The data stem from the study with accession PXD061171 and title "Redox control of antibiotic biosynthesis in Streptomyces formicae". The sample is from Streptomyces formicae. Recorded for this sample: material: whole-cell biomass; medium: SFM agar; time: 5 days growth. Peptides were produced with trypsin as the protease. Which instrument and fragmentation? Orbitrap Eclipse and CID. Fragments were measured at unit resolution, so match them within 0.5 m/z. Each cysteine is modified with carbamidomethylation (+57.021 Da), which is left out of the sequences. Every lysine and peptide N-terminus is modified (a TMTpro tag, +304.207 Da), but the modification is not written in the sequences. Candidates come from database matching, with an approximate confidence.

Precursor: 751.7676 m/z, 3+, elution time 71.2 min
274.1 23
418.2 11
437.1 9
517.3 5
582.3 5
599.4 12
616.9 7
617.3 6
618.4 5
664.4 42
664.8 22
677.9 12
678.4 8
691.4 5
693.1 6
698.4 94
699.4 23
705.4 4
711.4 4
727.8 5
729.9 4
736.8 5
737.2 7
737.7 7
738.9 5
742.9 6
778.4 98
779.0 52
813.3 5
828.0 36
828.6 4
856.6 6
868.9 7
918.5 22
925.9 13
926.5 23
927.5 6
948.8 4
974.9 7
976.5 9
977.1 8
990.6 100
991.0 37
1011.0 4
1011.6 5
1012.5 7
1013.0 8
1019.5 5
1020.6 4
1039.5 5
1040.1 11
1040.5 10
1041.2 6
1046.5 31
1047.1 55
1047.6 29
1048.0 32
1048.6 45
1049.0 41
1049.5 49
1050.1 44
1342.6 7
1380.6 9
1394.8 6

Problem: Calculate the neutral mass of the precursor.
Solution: By the relation M = (m/z − 1.00728) × 3, M is 2252.281 Da.

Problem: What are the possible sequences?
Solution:
1) LVTVRPGGQDIDVPVEVR | confident

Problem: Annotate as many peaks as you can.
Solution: 274.1 -> y2+; 418.2 -> b1+; 437.1 -> b5++; 517.3 -> b2+; 582.3 -> y5-NH3+; 599.4 -> y5+; 618.4 -> b3+; 664.4 -> b10++; 698.4 -> y6+; 778.4 -> b12++; 813.3 -> y7+; 828.0 -> b13++; 856.6 -> b5-NH3+; 868.9 -> y16++; 918.5 -> y17++; 925.9 -> b15++; 926.5 -> y8+; 927.5 -> y8+ isotope; 990.6 -> b16++; 1040.1 -> b17++; 1380.6 -> y13+

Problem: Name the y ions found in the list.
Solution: y2, y5, y6, y7, y8, y13, y16 and y17.

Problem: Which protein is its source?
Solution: Putative secreted protein (KY5_0310c, A0A291Q1F6), residues 739 to 756.

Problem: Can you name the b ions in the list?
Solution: b1, b2, b3, b5, b10, b12, b13, b15, b16 and b17.

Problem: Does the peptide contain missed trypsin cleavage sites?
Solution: Missed cleavages: none.